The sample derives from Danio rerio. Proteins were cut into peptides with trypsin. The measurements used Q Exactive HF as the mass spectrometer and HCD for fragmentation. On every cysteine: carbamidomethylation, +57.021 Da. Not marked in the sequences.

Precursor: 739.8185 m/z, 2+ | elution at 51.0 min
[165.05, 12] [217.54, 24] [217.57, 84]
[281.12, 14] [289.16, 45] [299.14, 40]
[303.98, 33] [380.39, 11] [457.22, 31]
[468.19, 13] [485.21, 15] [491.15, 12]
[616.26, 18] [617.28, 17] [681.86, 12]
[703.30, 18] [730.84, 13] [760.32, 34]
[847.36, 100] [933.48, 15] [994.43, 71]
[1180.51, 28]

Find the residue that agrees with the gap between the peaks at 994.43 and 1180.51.
Difference 186.08, in line with tryptophan (W) (residue mass 186.08).

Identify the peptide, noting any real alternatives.
PSNWFSGSPDDNR, probability 99%

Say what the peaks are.
b3-H2O	281.12
y2	289.16
b3	299.14
a4	457.22
b4-NH3	468.19
b4	485.21
y6	703.30
y7	760.32
y8	847.36
y9	994.43
y10	1180.51

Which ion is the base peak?
The peak at m/z 847.36 belongs to y8, i.e. the last 8 residues (SGSPDDNR), charge 1+.

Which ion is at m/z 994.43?
You are looking at y9 at m/z 994.43, which corresponds to the last 9 residues (FSGSPDDNR), charge 1+.

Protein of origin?
Si:dkey-276j7.1 (si:dkey-276j7.1, E7FD23), residues 90 to 102.

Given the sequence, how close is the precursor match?
The theoretical m/z is 739.8184, which gives an error of +0.2 ppm.